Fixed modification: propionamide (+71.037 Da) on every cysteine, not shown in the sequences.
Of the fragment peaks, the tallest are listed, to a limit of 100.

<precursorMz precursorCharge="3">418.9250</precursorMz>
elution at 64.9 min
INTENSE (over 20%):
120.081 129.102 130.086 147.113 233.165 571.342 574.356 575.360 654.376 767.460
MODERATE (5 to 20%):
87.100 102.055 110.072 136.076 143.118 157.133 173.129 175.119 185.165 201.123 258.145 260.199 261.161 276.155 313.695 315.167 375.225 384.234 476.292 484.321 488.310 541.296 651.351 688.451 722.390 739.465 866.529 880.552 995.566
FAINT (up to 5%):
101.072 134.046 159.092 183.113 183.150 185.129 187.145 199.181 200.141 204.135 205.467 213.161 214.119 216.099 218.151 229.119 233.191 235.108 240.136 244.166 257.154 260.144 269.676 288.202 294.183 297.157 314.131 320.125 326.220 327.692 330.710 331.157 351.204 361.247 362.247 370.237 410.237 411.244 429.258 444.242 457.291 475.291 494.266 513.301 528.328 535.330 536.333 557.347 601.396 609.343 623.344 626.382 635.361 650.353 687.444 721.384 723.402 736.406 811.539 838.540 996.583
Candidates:
1) ICRPLLIVEK: near certain
Modifications: only the fixed ones | Chemical formula: C57H103N15O14S | Theoretical neutral mass: 1253.7530 Da | Precursor mass error: +0.2 ppm | Backbone bonds with an ion: 9 of 9 | Species: Homo sapiens | Precursor neutral mass: 1253.753 Da | Residues the ladder does not order: none
Assignments:
- imm. E, 102.06
- y1-H2O, 129.10
- y1-NH3, 130.09
- y1, 147.11
- y2-H2O, 258.15
- a2, 260.14
- y2, 276.16
- b5(2+), 327.69
- y3, 375.23
- b6(2+), 384.23
- b3, 444.24
- y8(2+), 484.32
- y4, 488.31
- a4, 513.30
- b4, 541.30
- y9(2+), 571.34
- y5, 601.40
- a5, 626.38
- b5, 654.38
- a6, 739.47
- b6, 767.46
- y7, 811.54
- b7, 880.55

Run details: The biological source of the sample is Homo sapiens. Experimental condition: material: anti-Flag immunoprecipitate from whole-cell lysate; extract: Flag affinity pull-down, SDS-PAGE gel bands. Proteolysis was carried out with trypsin. Spectra were recorded on Q Exactive HF using HCD fragmentation.